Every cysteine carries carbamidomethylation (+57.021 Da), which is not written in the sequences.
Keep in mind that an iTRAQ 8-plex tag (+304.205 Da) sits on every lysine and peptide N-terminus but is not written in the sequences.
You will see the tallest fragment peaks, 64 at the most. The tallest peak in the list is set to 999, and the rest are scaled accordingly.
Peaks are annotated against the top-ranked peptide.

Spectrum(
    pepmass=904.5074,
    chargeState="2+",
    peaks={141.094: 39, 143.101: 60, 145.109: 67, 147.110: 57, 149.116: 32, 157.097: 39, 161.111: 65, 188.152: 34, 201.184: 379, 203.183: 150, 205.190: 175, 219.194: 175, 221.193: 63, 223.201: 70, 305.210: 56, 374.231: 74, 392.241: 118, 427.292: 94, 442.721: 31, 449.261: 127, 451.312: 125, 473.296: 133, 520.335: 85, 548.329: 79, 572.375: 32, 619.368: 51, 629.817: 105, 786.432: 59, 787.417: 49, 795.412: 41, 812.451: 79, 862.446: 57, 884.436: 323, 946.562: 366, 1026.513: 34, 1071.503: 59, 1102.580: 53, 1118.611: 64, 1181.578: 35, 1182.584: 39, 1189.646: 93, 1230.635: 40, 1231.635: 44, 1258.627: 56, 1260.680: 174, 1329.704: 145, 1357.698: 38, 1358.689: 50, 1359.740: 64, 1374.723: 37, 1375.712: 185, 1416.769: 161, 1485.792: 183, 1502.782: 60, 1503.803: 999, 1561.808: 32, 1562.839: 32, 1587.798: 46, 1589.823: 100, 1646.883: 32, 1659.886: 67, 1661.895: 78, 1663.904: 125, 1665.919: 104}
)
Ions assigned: {"y1": 451.31, "y7": 1118.61, "y8": 1189.65, "y9": 1260.68, "y10": 1359.74, "y11": 1416.77, "b1": 392.24, "b2": 449.26, "b3": 548.33, "b4": 619.37, "b7": 884.44, "b10": 1258.63, "b11": 1357.70, "a3": 520.34, "a10": 1230.64, "a11": 1329.70, "cleaved tag": 305.21, "a10 isotope": 1231.64}
Top candidate: SGVAAGDFVQVK and a sodium ion in place of a proton (+21.982 Da), position not fixed by the fragments
Probability: 90%
Next best: -
Protein match: Histone linker H1 (H1, B7FX66); Position in protein: 99-110; Organism: Phaeodactylum tricornutum

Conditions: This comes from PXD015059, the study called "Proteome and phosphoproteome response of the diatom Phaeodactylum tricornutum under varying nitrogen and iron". This one is from Phaeodactylum tricornutum. Sample conditions: material: cells. Protease: trypsin. The measurements were made on LTQ Orbitrap Velos.